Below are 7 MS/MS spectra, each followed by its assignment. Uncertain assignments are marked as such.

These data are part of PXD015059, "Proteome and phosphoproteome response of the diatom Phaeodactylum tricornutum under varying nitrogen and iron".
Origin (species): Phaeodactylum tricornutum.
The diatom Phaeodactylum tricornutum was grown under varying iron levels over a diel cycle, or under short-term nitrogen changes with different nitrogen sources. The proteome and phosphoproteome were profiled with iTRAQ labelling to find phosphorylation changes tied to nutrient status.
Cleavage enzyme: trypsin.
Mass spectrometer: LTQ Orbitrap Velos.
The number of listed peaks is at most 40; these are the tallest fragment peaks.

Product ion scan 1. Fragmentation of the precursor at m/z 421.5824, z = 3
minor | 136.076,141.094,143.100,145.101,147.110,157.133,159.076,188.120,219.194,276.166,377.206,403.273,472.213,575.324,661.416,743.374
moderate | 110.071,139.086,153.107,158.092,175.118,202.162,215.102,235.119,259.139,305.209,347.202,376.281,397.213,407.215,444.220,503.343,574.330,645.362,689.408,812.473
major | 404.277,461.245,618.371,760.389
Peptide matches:
1) [iTRAQ8plex]-VVDALNATR (99%)
Modified residues: an iTRAQ 8-plex tag on the N-terminus
Precursor error: -3.4 ppm
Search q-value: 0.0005
Protein's organism: Phaeodactylum tricornutum
Fragment ions: [(175.118, "y1"), (276.166, "y2"), (347.202, "y3"), (461.245, "y4"), (574.330, "y5"), (645.362, "y6"), (760.389, "y7"), (404.277, "b1"), (503.343, "b2"), (618.371, "b3"), (689.408, "b4"), (158.092, "y1-NH3"), (259.139, "y2-NH3"), (444.220, "y4-NH3"), (743.374, "y7-NH3"), (376.281, "a1"), (661.416, "a4"), (215.102, "int VD"), (305.209, "cleaved tag")]

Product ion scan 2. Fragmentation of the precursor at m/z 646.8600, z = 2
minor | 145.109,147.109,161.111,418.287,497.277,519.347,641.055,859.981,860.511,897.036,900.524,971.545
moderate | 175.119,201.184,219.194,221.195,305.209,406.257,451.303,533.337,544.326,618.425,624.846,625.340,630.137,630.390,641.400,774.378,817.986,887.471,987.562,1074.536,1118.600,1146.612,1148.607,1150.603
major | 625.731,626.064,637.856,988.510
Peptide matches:
1) [iTRAQ8plex]-TITTSYFR (95%)
Modified residues: an iTRAQ 8-plex tag on the N-terminus
Precursor error: -1.9 ppm
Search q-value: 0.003
Protein's organism: Phaeodactylum tricornutum
Fragment ions: [(175.119, "y1"), (774.378, "y6"), (887.471, "y7"), (406.257, "b1"), (519.347, "b2"), (971.545, "b6"), (1118.600, "b7"), (637.856, "p-H2O²⁺")]

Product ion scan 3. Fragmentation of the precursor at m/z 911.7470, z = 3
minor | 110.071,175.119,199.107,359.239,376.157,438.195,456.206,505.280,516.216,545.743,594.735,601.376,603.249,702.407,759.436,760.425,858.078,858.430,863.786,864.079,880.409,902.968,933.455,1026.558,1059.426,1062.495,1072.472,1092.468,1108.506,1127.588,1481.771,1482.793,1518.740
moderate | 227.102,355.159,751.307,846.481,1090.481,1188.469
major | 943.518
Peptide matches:
1) [Acetyl]-SHGDRSS[Phospho]PLEPEQTM[Oxidation]PSGTIEIAR (55%)
2) [Acetyl]-S[Phospho]HGDRSSPLEPEQTM[Oxidation]PSGTIEIAR (25%)
3) [Acetyl]-SHGDRS[Phospho]SPLEPEQTM[Oxidation]PSGTIEIAR (10%)
Same sequence; the site is what is uncertain.
Protein's organism: Phaeodactylum tricornutum
Fragment ions for the leading candidate: [(175.119, "y1"), (359.239, "y3"), (601.376, "y5"), (702.407, "y6"), (759.436, "y7"), (846.481, "y8"), (943.518, "y9"), (1059.426, "b9"), (1188.469, "b10"), (594.735, "b10²⁺"), (1026.558, "y10-CH4SO"), (751.307, "b7-H3PO4"), (376.157, "b7-H3PO4²⁺"), (1090.481, "b10-H3PO4"), (545.743, "b10-H3PO4²⁺"), (199.107, "int EP-CO"), (227.102, "int EP"), (355.159, "int PEQ"), (456.206, "int PEQT"), (110.071, "H immonium")]

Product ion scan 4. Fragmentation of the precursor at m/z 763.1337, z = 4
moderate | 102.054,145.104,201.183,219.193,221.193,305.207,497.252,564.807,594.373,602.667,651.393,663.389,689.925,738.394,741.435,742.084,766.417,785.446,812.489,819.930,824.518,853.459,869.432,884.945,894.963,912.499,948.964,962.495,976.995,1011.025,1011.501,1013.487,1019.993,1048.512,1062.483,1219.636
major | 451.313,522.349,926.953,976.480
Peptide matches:
1) [iTRAQ8plex]-ATAEISQM[Oxidation]LHTYADVSGTSDEAK[iTRAQ8plex] (90%)
Modified residues: an iTRAQ 8-plex tag on the N-terminus, oxidation on M8 and an iTRAQ 8-plex tag on K23
Precursor error: -3.7 ppm
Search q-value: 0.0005
Protein's organism: Phaeodactylum tricornutum
Fragment ions: [(451.313, "y1"), (522.349, "y2"), (651.393, "y3"), (766.417, "y4"), (853.459, "y5"), (1011.501, "y7"), (869.432, "b13²⁺"), (926.953, "b14²⁺"), (976.480, "b15²⁺"), (1019.993, "b16²⁺"), (1048.512, "b17²⁺"), (497.252, "y7-H2O²⁺"), (102.054, "E immonium"), (305.207, "cleaved tag")]

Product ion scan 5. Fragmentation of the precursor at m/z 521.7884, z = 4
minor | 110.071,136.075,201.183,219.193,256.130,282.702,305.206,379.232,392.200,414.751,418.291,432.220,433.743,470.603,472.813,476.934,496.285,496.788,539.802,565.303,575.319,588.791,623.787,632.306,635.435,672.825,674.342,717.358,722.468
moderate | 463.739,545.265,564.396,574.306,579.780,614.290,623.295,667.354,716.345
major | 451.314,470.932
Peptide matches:
1) [iTRAQ8plex]-RAGS[Phospho]VAYSSVSAIK[iTRAQ8plex] (99%)
Modified residues: an iTRAQ 8-plex tag on the N-terminus, phosphorylation on S4 and an iTRAQ 8-plex tag on K14
Precursor error: -2.1 ppm
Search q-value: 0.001
Protein's organism: Phaeodactylum tricornutum
Fragment ions: [(451.314, "y1"), (564.396, "y2"), (282.702, "y2²⁺"), (635.435, "y3"), (722.468, "y4"), (463.739, "b6²⁺"), (545.265, "b7²⁺"), (588.791, "b8²⁺"), (632.306, "b9²⁺"), (379.232, "b5-H3PO4²⁺"), (414.751, "b6-H3PO4²⁺"), (496.285, "b7-H3PO4²⁺"), (539.802, "b8-H3PO4²⁺"), (579.780, "b8-H2O²⁺"), (623.295, "b9-H2O²⁺"), (623.787, "b9-NH3²⁺"), (672.825, "b10-H2O²⁺"), (716.345, "b11-H2O²⁺"), (136.075, "Y immonium"), (496.788, "b7-H3PO4²⁺ iso1")]

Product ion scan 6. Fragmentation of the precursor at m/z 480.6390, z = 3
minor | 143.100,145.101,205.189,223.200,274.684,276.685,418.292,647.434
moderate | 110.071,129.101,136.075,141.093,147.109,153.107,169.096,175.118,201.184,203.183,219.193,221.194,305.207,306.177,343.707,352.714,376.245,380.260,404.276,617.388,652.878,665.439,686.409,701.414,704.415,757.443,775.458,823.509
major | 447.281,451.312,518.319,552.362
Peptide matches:
1) [iTRAQ8plex]-AAAVSALTK[iTRAQ8plex] (99%)
Modified residues: an iTRAQ 8-plex tag on the N-terminus and an iTRAQ 8-plex tag on K9
Precursor error: -1.2 ppm
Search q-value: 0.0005
Protein's organism: Phaeodactylum tricornutum
Fragment ions: [(451.312, "y1"), (552.362, "y2"), (276.685, "y2²⁺"), (665.439, "y3"), (823.509, "y5"), (376.245, "b1"), (447.281, "b2"), (518.319, "b3"), (617.388, "b4"), (704.415, "b5"), (775.458, "b6"), (647.434, "y3-H2O"), (686.409, "b5-H2O"), (757.443, "b6-H2O"), (305.207, "cleaved tag")]

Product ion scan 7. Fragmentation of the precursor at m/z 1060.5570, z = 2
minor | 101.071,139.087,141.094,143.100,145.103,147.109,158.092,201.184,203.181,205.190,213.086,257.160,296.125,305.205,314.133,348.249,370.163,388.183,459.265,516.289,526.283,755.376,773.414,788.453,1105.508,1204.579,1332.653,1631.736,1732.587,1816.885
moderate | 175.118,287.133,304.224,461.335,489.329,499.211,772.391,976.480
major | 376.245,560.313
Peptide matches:
1) [iTRAQ8plex]-AIANNQVEGFPDTGQVR (99%)
Modified residues: an iTRAQ 8-plex tag on the N-terminus
Precursor error: +1.4 ppm
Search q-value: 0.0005
Protein's organism: Phaeodactylum tricornutum
Fragment ions: [(175.118, "y1"), (459.265, "y4"), (560.313, "y5"), (772.391, "y7"), (976.480, "y9"), (1204.579, "y11"), (1332.653, "y12"), (376.245, "b1"), (489.329, "b2"), (788.453, "b5"), (158.092, "y1-NH3"), (257.160, "y2-NH3"), (348.249, "a1"), (461.335, "a2"), (213.086, "int PD"), (287.133, "int TGQ"), (296.125, "int PDT-H2O"), (314.133, "int PDT"), (499.211, "int PDTGQ"), (101.071, "Q immonium")]